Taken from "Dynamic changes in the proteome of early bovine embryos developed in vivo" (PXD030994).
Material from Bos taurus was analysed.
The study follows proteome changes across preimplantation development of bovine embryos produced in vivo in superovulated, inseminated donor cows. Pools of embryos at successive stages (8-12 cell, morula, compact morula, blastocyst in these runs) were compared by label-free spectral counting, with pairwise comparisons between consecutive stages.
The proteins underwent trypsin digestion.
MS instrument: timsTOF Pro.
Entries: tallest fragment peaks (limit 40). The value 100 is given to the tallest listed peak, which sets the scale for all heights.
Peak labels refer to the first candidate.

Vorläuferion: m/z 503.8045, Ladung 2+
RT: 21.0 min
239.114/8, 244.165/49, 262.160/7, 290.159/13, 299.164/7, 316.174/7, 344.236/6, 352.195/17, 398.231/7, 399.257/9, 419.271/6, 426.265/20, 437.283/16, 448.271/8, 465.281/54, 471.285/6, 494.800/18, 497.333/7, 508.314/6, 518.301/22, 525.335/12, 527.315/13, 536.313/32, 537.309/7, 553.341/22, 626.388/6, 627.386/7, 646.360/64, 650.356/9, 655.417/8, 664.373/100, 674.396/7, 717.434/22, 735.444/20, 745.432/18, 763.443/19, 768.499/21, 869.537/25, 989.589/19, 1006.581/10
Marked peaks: b6+ = 664.373, b6-H2O+ = 646.360, b4+ = 465.281, y2+ = 244.165, b5+ = 536.313, y8+ = 869.537, b5-H2O+ = 518.301, y7+ = 768.499, y8-H2O++ = 426.265, a7+ = 735.444, b7+ = 763.443, b7-H2O+ = 745.432, precursor-H2O++ = 494.800, b3+ = 352.195, a4+ = 437.283, internal-TLIA = 399.257, b2+ = 239.114, y6+ = 655.417, y4+ = 471.285
Sequences that fit:
* HTLIAQVPK: confident, 99%
Modified residues: none | Order taken from the database: P8-K9